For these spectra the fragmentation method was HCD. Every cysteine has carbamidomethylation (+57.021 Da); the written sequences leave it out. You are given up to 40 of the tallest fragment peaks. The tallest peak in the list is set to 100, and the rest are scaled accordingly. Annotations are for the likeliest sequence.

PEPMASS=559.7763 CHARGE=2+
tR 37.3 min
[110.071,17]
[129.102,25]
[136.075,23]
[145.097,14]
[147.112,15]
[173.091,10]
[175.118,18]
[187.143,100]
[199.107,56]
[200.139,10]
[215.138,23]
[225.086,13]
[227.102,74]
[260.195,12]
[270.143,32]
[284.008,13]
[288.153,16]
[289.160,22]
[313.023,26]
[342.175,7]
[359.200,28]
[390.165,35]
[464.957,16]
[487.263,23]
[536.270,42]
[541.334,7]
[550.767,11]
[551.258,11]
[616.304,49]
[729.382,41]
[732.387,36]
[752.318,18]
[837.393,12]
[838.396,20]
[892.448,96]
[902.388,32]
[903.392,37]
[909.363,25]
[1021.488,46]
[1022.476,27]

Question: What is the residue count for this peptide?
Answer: 9 residues in total.

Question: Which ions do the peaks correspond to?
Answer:
- 136.075: imm Y
- 175.118: y1
- 199.107: a2
- 227.102: b2
- 342.175: y3-17
- 359.200: y3
- 390.165: b3
- 487.263: y4
- 550.767: p-18^2
- 551.258: p-17^2
- 616.304: y5
- 729.382: y6
- 892.448: y7
- 1021.488: y8

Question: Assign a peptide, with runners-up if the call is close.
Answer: PEYLEQPSR (0.99)